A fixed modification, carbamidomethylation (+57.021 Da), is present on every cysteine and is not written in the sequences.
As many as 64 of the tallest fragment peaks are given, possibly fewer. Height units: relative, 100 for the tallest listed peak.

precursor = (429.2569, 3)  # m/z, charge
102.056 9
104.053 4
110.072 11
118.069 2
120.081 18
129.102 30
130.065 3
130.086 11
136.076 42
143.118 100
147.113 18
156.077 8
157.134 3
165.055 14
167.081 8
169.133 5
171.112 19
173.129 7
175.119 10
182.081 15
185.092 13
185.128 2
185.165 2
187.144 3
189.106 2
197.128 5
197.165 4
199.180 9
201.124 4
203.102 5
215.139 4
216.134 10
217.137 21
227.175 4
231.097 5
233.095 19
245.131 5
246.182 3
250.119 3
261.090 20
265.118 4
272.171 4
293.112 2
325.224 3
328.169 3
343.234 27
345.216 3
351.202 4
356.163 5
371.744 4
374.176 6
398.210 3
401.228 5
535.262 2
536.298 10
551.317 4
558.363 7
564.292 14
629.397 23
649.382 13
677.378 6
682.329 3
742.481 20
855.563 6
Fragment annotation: 143.118 is a2 | 129.102 is y1-H2O | 343.234 is y3 | 629.397 is y6 | 742.481 is y7 | 171.112 is b2 | 147.113 is y1 | 130.086 is y1-NH3 | 102.056 is Imm-E | 558.363 is y5 | 855.563 is y8 | 374.176 is internal-LEM | 356.163 is internal-LEM-H2O | 371.744 is y7^2 | 104.053 is Imm-M | 325.224 is y3-H2O | 246.182 is y2
Leading candidate: GLEMILASKPVK [high]
Molecular formula: C58H104N14O16S
Monoisotopic mass: 1284.7475 Da
Mass error: +1.0 ppm
Cleavages seen: 8 of 11
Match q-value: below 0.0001
Residues the ladder does not order: G1-L2, E3-M4, S8-K9

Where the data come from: The sample was obtained from Glycine max. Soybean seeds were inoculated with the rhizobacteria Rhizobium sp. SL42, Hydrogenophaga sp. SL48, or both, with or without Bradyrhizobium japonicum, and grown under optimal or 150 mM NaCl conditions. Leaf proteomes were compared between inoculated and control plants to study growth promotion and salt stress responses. Enzyme: trypsin. Spectrometer: Q Exactive HF.